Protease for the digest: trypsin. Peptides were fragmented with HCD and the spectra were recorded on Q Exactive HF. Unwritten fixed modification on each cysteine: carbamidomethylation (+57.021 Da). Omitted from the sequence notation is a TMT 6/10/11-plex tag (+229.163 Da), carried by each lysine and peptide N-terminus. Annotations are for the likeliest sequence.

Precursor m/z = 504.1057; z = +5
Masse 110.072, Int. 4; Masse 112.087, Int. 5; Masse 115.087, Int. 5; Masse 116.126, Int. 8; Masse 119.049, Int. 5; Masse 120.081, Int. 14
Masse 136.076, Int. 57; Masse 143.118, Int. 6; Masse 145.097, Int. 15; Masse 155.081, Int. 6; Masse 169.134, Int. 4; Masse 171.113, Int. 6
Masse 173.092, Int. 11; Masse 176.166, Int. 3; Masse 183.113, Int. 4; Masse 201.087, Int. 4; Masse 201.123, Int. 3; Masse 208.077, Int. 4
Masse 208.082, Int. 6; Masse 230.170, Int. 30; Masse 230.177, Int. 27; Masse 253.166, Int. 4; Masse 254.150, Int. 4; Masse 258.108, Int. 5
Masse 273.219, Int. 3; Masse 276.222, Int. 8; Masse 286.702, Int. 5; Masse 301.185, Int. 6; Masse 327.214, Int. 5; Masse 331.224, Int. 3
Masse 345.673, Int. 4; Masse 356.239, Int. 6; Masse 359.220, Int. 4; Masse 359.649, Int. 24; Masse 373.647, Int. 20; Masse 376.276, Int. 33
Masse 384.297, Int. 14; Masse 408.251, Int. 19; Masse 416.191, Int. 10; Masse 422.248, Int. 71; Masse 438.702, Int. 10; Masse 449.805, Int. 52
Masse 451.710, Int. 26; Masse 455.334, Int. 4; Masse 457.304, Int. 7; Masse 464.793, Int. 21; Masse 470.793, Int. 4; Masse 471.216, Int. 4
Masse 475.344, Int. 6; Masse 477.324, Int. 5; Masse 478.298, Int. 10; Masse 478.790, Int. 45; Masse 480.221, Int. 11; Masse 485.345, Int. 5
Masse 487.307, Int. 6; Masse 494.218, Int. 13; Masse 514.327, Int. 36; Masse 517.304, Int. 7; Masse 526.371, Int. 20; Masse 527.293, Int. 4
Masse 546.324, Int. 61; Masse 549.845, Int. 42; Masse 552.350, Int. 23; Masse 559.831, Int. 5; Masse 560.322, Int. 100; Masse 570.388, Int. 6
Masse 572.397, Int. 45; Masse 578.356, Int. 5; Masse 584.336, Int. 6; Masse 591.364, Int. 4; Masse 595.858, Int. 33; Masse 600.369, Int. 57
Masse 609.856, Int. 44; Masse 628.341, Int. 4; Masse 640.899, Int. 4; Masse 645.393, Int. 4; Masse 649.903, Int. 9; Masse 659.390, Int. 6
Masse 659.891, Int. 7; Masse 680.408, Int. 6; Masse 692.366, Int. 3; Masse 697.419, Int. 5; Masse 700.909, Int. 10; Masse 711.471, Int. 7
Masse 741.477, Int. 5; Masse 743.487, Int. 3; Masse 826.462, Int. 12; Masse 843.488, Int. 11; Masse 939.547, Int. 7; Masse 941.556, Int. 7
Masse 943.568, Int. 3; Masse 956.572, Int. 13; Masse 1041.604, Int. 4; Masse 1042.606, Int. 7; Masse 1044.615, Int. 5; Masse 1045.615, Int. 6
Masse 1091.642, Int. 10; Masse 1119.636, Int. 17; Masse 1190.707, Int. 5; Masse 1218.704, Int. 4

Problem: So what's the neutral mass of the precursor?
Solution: 2515.492 Da, obtained as 5 × (m/z − 1.00728).

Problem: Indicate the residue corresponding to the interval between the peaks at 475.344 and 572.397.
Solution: The spacing comes out at 97.053. That corresponds to proline (P), residue mass 97.053.

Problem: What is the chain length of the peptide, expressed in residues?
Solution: The peptide is 18 residues long.

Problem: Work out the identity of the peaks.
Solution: y1 +K at 376.28 | y2 +V at 475.34 | y3 +P at 572.40 | y3^2 at 286.70 | y6^2 +GLR at 449.81 | y7^2 +E at 514.33 | y8^2 +A at 549.85 | y9^2 +T at 600.37 | y10^2 +V at 649.90 | b3^2 +NTR at 301.19 | b5 +LE at 843.49 | b5^2 at 422.25 | b6 +I at 956.57 | b6^2 at 478.79 | b7 +Y at 1119.64 | b7^2 at 560.32 | b8 +V at 1218.70 | b8^2 at 609.86 | b9^2 +V at 659.39 | y4-NH3 at 711.47 | y4-NH3^2 at 356.24 | y9-H2O^2 at 591.36 | y10-H2O^2 at 640.90 | b3-NH3 at 584.34 | b4-NH3 at 697.42 | b5-NH3 at 826.46 | b6-NH3 at 939.55 | b10-H2O^2 at 700.91 | a7 at 1091.64 | a8 at 1190.71 | GL-CO internal at 143.12 | TA-CO internal at 145.10 | TA-H2O internal at 155.08 | GL internal at 171.11 | TA internal at 173.09 | VT-H2O internal at 183.11 | AE internal at 201.09 | VT internal at 201.12 | AEG internal at 258.11 | GLR internal at 327.21 | imm. R-NH3 at 112.09 | imm. Y at 136.08 | tag ion at 230.17 | b9^2 isotope at 659.89

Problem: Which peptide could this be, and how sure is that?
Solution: {"NTRLEIYVVTAEGLRPVK": "very strong, 99%"}

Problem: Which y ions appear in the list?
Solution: y1, y2, y3, y6, y7, y8, y9 and y10.

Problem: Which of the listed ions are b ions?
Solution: b3, b5, b6, b7, b8 and b9.

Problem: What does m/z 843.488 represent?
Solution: mz=843.488; ion=b5; description=the first 5 residues (NTRLE), charge 1+